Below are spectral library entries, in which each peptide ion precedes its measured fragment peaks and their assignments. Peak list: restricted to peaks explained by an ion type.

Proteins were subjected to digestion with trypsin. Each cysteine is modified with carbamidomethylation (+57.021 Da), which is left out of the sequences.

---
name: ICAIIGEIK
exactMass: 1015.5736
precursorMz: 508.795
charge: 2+
x: [129.102, 130.086, 147.113, 260.196, 274.122, 300.155, 345.160, 446.260, 559.346, 672.427, 743.466, 903.493]
rel_int: [453, 210, 488, 519, 426, 454, 639, 626, 675, 346, 1000, 725]
ion: ["y1-18", "y1-17", "y1", "y2", "b2", "int IGE", "b3", "y4", "y5", "y6", "y7", "y8"]
Estimated probability: 0.99

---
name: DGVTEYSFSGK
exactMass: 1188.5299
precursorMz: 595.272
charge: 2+
x: [120.081, 129.102, 130.086, 136.076, 147.113, 173.055, 204.134, 244.129, 258.144, 272.123, 291.166, 355.160, 438.233, 525.266, 688.328, 817.372, 918.418]
rel_int: [117, 342, 151, 159, 263, 212, 155, 154, 189, 187, 436, 154, 282, 404, 590, 281, 1000]
ion: ["immonium F", "y1-18", "y1-17", "immonium Y", "y1", "b2", "y2", "a3", "int GVT", "b3", "y3", "b4-18", "y4", "y5", "y6", "y7", "y8"]
Estimated probability: 0.99

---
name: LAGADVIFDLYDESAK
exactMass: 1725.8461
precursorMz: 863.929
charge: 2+
x: [120.081, 129.102, 136.076, 147.113, 157.134, 185.128, 242.149, 244.092, 313.188, 315.131, 343.161, 410.204, 527.278, 712.310, 940.424, 1087.495, 1200.576, 1299.641]
rel_int: [383, 487, 470, 311, 167, 386, 375, 321, 167, 170, 338, 196, 304, 176, 515, 1000, 723, 198]
ion: ["immonium F", "y1-18", "immonium Y", "y1", "a2", "b2", "b3", "int GAD", "b4", "int AGAD", "int GADV", "b5-18", "b6", "y6", "y8", "y9", "y10", "y11"]
Estimated probability: 0.99

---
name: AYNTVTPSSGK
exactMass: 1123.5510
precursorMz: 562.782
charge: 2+
x: [129.102, 136.076, 147.113, 171.113, 185.092, 188.102, 198.087, 199.108, 204.134, 207.113, 216.098, 235.107, 278.113, 291.165, 297.155, 315.166, 349.150, 378.198, 432.187, 436.726, 457.240, 475.250, 558.287, 576.297, 675.366, 776.413, 872.446, 873.432, 890.455]
rel_int: [123, 716, 83, 104, 59, 82, 111, 123, 186, 1000, 135, 240, 101, 148, 69, 46, 80, 95, 117, 141, 81, 929, 110, 620, 287, 243, 115, 153, 288]
ion: ["y1-18", "immonium Y", "y1", "int TP-28", "int PS", "int NT-28", "int NT-18", "int TP", "y2", "a2", "int NT", "b2", "int YN", "y3", "int NTV-18", "int NTV", "b3", "y4", "b4-18", "y9-18(2+)", "y5-18", "y5", "y6-18", "y6", "y7", "y8", "y9-18", "y9-17", "y9"]
Estimated probability: 0.99

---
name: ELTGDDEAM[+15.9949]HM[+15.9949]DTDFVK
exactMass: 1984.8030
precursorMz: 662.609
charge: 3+
x: [102.055, 110.071, 120.081, 129.102, 130.086, 131.081, 141.066, 147.113, 159.076, 197.128, 215.139, 217.082, 225.123, 243.133, 246.180, 274.102, 326.170, 393.248, 609.322, 613.759, 703.798, 724.347, 735.800, 761.310, 789.821, 793.309, 807.386, 821.815, 822.321, 840.345, 872.344, 1008.440]
rel_int: [119, 98, 206, 299, 240, 108, 98, 417, 186, 454, 1000, 122, 146, 164, 161, 107, 197, 221, 118, 132, 166, 98, 133, 152, 311, 170, 102, 188, 230, 294, 119, 111]
ion: ["a1", "immonium H", "immonium F", "y1-18", "y1-17", "int TG-28", "int TG-18", "y1", "int TG", "y3(2+)", "a2", "int DT", "b2-18", "b2", "y2", "int TGD", "b3-18", "y3", "y5", "y10(2+)", "y12-64(2+)", "y6", "y12(2+)", "y13-64(2+)", "y14-64(2+)", "y13(2+)", "y7-64", "y14(2+)", "y14(2+) iso1", "y15-64(2+)", "y15(2+)", "y8"]
Estimated probability: 0.99

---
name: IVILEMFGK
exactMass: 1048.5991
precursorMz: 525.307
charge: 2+
x: [120.081, 185.165, 213.159, 351.202, 482.242, 611.288, 724.362, 837.452]
rel_int: [150, 1000, 429, 190, 157, 162, 154, 558]
ion: ["immonium F", "a2", "b2", "y3", "y4", "y5", "y6", "y7"]
Estimated probability: 0.99